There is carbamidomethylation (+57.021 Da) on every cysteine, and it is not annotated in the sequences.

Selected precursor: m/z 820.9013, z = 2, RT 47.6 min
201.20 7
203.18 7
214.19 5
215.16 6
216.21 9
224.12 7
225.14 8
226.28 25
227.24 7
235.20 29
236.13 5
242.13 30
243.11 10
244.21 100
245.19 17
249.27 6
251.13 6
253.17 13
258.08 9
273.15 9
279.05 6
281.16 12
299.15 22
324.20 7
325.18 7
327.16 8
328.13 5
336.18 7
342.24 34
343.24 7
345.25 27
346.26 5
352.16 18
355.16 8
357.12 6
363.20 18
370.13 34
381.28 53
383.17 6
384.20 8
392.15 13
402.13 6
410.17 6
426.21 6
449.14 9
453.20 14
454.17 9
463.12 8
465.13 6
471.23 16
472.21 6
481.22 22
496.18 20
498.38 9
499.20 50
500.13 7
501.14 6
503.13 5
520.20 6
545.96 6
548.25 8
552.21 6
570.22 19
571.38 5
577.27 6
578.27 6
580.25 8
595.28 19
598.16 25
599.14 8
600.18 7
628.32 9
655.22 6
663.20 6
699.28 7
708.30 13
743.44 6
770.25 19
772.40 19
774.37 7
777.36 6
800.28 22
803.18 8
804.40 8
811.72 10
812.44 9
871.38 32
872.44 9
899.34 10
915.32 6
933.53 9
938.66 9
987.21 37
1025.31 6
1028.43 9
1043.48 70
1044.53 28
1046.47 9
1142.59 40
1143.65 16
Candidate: PGSGAEVGDYLVDHPK, firm
Monoisotopic mass: 1639.7842 Da | Intensity explained: 59% | Bonds covered: 13 of 15 | Protein: 1-pyrroline-5-carboxylate dehydrogenase 2 (putC, P94391) | Termini: one end was not made by the enzyme | Order taken from the database: G2-S3, P15-K16
Peak identities: 214.19 [a3], 224.12 [b3-H2O], 242.13 [b3], 244.21 [y2], 281.16 [b4-H2O], 299.15 [b4], 342.24 [a5], 352.16 [b5-H2O], 363.20 [y3-H2O], 370.13 [b5], 381.28 [y3], 471.23 [a6], 481.22 [b6-H2O], 496.18 [y4], 499.20 [b6], 500.13 [b6 M+1], 570.22 [a7], 577.27 [y5-H2O], 578.27 [y5-NH3], 580.25 [b7-H2O], 595.28 [y5], 598.16 [b7], 599.14 [b7 M+1], 655.22 [b8], 708.30 [y6], 770.25 [b9], 772.40 [y15²⁺], 811.72 [p-H2O²⁺], 871.38 [y7], 872.44 [y7 M+1], 915.32 [b10-H2O], 1028.43 [b11-H2O], 1043.48 [y9], 1044.53 [y9 M+1], 1046.47 [b11], 1142.59 [y10], 1143.65 [y10 M+1]

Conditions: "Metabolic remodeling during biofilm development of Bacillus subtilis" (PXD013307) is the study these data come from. Derived from Bacillus subtilis subsp. subtilis NCIB 3610 = ATCC 6051 = DSM 10. The sample: strain: NCIB 3610; material: pellicle biofilm cells; time: 32 h. Digestion enzyme: trypsin. For these spectra the fragmentation method was HCD. Expect fragment mass errors of up to 0.5 m/z.